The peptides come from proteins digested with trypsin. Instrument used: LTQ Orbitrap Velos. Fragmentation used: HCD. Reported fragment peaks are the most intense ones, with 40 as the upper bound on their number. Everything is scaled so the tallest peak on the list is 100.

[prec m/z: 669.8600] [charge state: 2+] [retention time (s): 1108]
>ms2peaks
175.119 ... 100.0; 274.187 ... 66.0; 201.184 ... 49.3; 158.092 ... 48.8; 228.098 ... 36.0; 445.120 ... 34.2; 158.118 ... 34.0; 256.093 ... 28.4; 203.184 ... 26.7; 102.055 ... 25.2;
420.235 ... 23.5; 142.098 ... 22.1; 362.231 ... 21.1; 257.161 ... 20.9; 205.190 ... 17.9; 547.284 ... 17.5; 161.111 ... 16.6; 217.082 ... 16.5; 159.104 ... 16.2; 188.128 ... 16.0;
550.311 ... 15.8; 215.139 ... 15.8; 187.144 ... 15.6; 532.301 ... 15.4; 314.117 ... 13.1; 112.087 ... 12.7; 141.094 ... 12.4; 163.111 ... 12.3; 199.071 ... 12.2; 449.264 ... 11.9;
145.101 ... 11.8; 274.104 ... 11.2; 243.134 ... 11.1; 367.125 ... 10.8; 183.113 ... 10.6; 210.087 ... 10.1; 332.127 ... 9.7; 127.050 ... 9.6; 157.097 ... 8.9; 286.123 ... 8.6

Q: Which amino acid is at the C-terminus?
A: Arginine, symbol R.

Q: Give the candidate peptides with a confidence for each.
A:
1. (+304.21)-GSTLEGSEVR | high, 99%

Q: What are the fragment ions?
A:
m/z 102.06: imm(E)
m/z 112.09: imm(R-NH3)
m/z 158.09: y(1)-NH3+
m/z 175.12: y(1)+
m/z 256.09: int(EGS-H2O)
m/z 257.16: y(2)-NH3+
m/z 274.10: int(EGS)
m/z 274.19: y(2)+
m/z 362.23: b(1)+
m/z 449.26: b(2)+
m/z 532.30: b(3)-H2O+
m/z 547.28: y(5)+
m/z 550.31: b(3)+

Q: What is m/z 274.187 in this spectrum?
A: The ion at m/z 274.187 is y(2)+, corresponding to the last 2 residues (VR), charge 1+.

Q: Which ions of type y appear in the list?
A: y1, y2 and y5.